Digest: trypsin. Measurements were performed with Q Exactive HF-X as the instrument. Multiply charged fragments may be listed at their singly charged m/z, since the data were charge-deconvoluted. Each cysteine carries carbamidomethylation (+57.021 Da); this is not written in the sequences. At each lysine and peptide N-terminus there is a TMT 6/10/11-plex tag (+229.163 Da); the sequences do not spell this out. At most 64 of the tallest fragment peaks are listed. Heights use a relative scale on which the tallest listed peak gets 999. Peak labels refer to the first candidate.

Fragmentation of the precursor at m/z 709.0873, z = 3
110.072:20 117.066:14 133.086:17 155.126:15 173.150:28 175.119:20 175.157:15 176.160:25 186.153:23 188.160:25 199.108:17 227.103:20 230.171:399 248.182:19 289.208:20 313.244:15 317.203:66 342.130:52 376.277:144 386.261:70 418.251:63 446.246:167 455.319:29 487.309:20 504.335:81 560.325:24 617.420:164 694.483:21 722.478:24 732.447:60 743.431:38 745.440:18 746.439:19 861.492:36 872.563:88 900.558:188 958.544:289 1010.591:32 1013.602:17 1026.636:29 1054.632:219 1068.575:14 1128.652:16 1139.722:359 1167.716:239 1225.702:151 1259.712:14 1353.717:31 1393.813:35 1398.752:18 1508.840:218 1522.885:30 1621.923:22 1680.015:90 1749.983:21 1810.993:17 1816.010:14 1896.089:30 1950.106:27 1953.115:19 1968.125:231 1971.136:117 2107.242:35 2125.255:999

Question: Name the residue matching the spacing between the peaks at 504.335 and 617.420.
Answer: Subtraction gives 113.085, which matches the residue mass of leucine or isoleucine (L/I) (113.084).

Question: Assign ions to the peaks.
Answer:
internal-EP-CO	199.108
internal-EP	227.103
intact tag	230.171
a1	289.208
b1	317.203
internal-PED	342.130
y1	376.277
a2	418.251
b2	446.246
internal-PK	455.319
y2-NH3	487.309
y2	504.335
y3	617.420
internal-PKPGL	722.478
y4	732.447
y5	861.492
a4	872.563
b4	900.558
y6	958.544
a6	1026.636
b6	1054.632
y8	1128.652
a7	1139.722
b7	1167.716
y9	1225.702
b9	1393.813
b10	1508.840
b11	1621.923
y11	1680.015
b12	1749.983
parent	2125.255

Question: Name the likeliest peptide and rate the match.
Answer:
* SEPKPGLPEDLQK, 0.99